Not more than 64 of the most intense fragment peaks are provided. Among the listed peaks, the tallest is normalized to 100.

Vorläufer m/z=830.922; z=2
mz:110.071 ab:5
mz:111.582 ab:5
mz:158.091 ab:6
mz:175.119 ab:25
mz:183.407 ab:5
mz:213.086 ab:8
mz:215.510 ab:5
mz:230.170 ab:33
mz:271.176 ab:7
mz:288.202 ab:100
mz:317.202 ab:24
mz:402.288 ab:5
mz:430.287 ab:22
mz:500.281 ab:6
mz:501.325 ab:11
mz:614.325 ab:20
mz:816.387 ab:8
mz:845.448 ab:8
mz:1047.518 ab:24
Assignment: (tmt)-SLATQDSDNPDLR [confident]
PTMs: a TMT 6/10/11-plex tag on the N-terminus
Matched intensity: 94%
Bonds covered: 8 of 12
Neutral mass: 1659.829 Da
Annotated peaks:
  175.119 y_1
  288.202 y_2
  500.281 y_4
  614.325 y_5
  816.387 y_7
  317.202 b_1
  430.287 b_2
  501.325 b_3
  845.448 b_6
  1047.518 b_8
  158.091 y_1-NH3
  271.176 y_2-NH3
  402.288 a_2
  213.086 PD internal
  230.170 cleaved tag

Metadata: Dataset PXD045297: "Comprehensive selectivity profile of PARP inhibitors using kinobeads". Organism: Homo sapiens. Digestion protease: trypsin.